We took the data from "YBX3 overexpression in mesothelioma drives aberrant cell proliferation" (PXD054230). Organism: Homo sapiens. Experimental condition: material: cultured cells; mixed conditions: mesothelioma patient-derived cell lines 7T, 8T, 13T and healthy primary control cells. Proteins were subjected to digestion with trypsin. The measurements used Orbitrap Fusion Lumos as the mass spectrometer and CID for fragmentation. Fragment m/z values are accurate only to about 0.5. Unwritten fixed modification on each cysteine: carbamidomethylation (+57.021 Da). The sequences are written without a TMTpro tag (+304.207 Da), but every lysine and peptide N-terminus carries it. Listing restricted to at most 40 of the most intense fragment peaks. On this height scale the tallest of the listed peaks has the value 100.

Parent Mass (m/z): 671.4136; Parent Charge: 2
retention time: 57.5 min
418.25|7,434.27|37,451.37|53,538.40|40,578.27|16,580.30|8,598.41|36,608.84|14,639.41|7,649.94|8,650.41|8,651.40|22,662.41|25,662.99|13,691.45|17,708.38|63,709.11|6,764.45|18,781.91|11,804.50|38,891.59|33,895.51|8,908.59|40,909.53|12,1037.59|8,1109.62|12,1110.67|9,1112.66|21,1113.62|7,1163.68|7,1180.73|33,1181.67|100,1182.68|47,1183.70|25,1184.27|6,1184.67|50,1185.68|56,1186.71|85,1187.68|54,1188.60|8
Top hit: EGSLLSK (confidence 99%)
Theoretical neutral mass: 1340.8161 Da; Mass error: -2.5 ppm; Share of listed intensity explained: 33%; Bond coverage: 5 of 6; Precursor neutral mass: 1340.813 Da
Assigned peaks:
418.25|7 ?,434.27|37 b1,451.37|53 y1,538.40|40 y2,578.27|16 b3,580.30|8 ?,598.41|36 ?,608.84|14 ?,639.41|7 ?,649.94|8 ?,650.41|8 ?,651.40|22 y3,662.41|25 precursor-H2O^2,662.99|13 ?,691.45|17 b4,708.38|63 ?,709.11|6 ?,764.45|18 y4,781.91|11 ?,804.50|38 b5,891.59|33 b6,895.51|8 ?,908.59|40 y6,909.53|12 y6 M+1,1037.59|8 ?,1109.62|12 ?,1110.67|9 ?,1112.66|21 ?,1113.62|7 ?,1163.68|7 ?,1180.73|33 ?,1181.67|100 ?,1182.68|47 ?,1183.70|25 ?,1184.27|6 ?,1184.67|50 ?,1185.68|56 ?,1186.71|85 ?,1187.68|54 ?,1188.60|8 ?